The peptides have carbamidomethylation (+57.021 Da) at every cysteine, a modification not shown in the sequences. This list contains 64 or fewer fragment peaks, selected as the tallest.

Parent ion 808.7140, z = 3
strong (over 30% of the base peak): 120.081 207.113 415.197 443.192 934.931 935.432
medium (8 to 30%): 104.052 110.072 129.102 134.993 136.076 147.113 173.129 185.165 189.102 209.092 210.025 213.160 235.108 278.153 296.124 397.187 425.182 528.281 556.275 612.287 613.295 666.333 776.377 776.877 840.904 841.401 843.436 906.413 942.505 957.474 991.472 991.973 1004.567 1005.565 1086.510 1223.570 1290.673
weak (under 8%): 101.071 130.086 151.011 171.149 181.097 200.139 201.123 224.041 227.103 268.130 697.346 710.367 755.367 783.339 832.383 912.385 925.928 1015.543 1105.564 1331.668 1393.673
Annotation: Imm-Q 101.071 | Imm-M 104.052 | Imm-H 110.072 | Imm-F 120.081 | y1-H2O 129.102 | y1-NH3 130.086 | Imm-Y 136.076 | y1 147.113 | internal SI-CO 173.129 | a2 181.097 | internal SI 201.123 | internal SF-CO 207.113 | b2 209.092 | internal SF 235.108 | a3 268.130 | y2 278.153 | b3 296.124 | a4 415.197 | b4-H2O 425.182 | b4 443.192 | a5 528.281 | b5 556.275 | y10++ 612.287 | b6 613.295 | y12++ 697.346 | y6 755.367 | y14++ 776.377 | y14++ iso1 776.877 | y15-NH3++ 832.383 | y15++ 840.904 | y15++ iso1 841.401 | y16++ 906.413 | y17-H2O++ 925.928 | y17++ 934.931 | y17++ iso1 935.432 | y8 957.474 | y18++ 991.472 | y18++ iso1 991.973 | y9 1086.510 | y10 1223.570 | y12 1393.673
Leading candidate: [Gln->pyro-Glu]-QPSFIGMESAGIHETTYNSIMK
Match confidence: 99%
Modifications: cyclisation to pyroglutamate on the N-terminus; Calculated mass: 2423.1137 Da; Precursor mass error: +2.7 ppm; Explained intensity: 79%; Backbone bonds with an ion: 14 of 21; Order not fixed by the main ion series: Q1-P2, S9-A10, G11-I12, Y17-I20

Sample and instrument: Species of origin: Homo sapiens. Sample conditions: run type: fraction series; material: ureter tissue; clinical group: healthy; extract: whole tissue protein extract, OFFGel isoelectric focusing prefractionation, tryptic digest; method: Q Exactive, 120 min reversed-phase gradient, DDA; fraction: OFFGel fraction 10. Fragmentation by HCD.